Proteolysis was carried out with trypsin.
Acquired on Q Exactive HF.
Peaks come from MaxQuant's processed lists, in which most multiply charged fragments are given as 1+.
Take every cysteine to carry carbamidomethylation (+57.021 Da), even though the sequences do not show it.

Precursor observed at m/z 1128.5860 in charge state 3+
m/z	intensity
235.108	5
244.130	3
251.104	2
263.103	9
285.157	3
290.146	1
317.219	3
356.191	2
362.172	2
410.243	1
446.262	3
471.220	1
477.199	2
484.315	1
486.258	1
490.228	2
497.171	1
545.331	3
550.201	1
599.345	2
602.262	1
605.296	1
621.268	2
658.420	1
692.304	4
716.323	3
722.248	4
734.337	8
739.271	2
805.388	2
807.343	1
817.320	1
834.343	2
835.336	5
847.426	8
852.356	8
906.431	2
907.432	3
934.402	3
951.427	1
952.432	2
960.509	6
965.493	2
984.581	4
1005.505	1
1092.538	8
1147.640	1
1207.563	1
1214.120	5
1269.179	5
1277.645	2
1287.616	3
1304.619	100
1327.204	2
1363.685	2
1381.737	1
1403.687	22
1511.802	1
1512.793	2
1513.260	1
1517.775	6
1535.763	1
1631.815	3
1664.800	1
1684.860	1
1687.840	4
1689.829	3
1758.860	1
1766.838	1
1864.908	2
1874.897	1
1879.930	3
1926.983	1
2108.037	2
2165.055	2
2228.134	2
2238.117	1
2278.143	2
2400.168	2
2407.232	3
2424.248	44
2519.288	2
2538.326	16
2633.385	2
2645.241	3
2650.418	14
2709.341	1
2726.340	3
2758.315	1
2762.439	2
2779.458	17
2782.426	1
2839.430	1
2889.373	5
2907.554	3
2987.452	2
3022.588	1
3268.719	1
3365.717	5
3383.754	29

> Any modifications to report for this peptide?
The answer is no.

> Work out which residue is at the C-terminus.
K = lysine.

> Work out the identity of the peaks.
m/z 235.108: a2
m/z 263.103: b2
m/z 317.219: y3
m/z 362.172: b3
m/z 446.262: y4
m/z 477.199: b4
m/z 484.315: internal KEIL
m/z 486.258: internal DKEI
m/z 490.228: internal YPTQ
m/z 545.331: y5
m/z 605.296: b5
m/z 658.420: y6
m/z 716.323: b6-18
m/z 734.337: b6
m/z 847.426: b7
m/z 960.509: b8
m/z 984.581: y9
m/z 1147.640: y10
m/z 1269.179: y22^2
m/z 1363.685: b23^2
m/z 1511.802: y26^2
m/z 1684.860: y14
m/z 1926.983: y16
m/z 2228.134: y19
m/z 2400.168: b20
m/z 2407.232: y21-17
m/z 2424.248: y21
m/z 2633.385: y23-17
m/z 2650.418: y23
m/z 2709.341: b23-17
m/z 2726.340: b23
m/z 2762.439: y24-17
m/z 2779.458: y24
m/z 2839.430: b24
m/z 2907.554: y25
m/z 3022.588: y26
m/z 3268.719: y28
m/z 3383.754: prec

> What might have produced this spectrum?
DFVDKEILPVATELEHRDEYPTQIVEGLK [very high]

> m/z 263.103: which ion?
Assignment for m/z 263.103: b2, i.e. the first 2 residues (DF), charge 1+.